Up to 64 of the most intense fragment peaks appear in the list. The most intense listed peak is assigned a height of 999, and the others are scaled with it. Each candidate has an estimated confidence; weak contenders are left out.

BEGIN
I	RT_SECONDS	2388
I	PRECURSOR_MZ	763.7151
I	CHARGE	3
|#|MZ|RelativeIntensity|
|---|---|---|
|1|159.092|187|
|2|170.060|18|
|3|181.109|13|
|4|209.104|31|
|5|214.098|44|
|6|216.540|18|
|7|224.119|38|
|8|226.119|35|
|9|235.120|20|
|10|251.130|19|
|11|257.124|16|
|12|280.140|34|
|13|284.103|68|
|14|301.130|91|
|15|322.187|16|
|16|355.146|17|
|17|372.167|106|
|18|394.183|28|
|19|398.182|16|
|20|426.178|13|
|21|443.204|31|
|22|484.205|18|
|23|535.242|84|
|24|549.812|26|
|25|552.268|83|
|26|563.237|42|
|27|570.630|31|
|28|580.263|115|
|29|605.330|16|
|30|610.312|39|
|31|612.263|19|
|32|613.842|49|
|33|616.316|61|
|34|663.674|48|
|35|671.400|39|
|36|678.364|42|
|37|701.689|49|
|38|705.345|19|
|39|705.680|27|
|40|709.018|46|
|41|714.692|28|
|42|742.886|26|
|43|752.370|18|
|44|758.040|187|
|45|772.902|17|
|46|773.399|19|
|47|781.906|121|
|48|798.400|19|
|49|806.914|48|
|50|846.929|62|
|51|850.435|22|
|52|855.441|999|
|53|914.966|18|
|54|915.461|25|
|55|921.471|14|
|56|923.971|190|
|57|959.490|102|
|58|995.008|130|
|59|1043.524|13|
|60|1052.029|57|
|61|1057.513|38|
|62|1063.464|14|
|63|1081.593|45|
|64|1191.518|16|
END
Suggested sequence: WNAAHPQEEQPQGQPIRRF, 0.99
Modifications: none | Theoretical neutral mass: 2288.1199 Da | Cleavages seen: 11 of 18 | Neutral mass: 2288.123 Da | Order taken from the database: P11-R17, R18-F19
Labelled peaks:
855.441	y14^2
923.971	y15^2
758.040	precursor-NH3^3
159.092	immonium W
995.008	y17^2
580.263	b5
372.167	b3
959.490	y16^2
301.130	b2
552.268	a5
284.103	b2-NH3
846.929	y14-NH3^2
1052.029	y18^2
701.689	y18^3
613.842	y10^2
663.674	y17^3
806.914	y13^2
1081.593	y9-NH3
678.364	y11^2
563.237	b5-NH3
671.400	y5-NH3
226.119	int. PQ
280.140	int. AAH
209.104	int. AH
443.204	b4
394.183	b7-H2O^2
549.812	y9^2
742.886	y12^2
915.461	y15-NH3^2
235.120	int. HP
612.263	int. PQEEQ
798.400	y13-NH3^2
914.966	y15-H2O^2
484.205	int. PQEE
257.124	int. NAA
322.187	y2
605.330	y10-NH3^2
1191.518	b10
1063.464	b9
181.109	int. AH-CO
1043.524	y18-NH3^2
426.178	b4-NH3

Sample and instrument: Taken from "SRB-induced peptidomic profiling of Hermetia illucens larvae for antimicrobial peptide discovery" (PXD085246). Sample species: Hermetia illucens. Whole larvae collected 24 h after injection were ground in liquid nitrogen and lysed in 8 M urea with protease inhibitor, sonicated and centrifuged; peptides were collected by ultrafiltration and analysed by EASY-nLC 1200 nanoLC-MS/MS on a Q Exactive HF-X. Conditions of this sample: material: whole larvae; time: fifth-instar larvae, 24 h after challenge; treatment: untreated control; extract: 8 M urea lysate, ultrafiltration filtrate (peptides). These are peptides measured without any protease digest. Acquisition details: instrument Q Exactive HF-X, fragmentation HCD.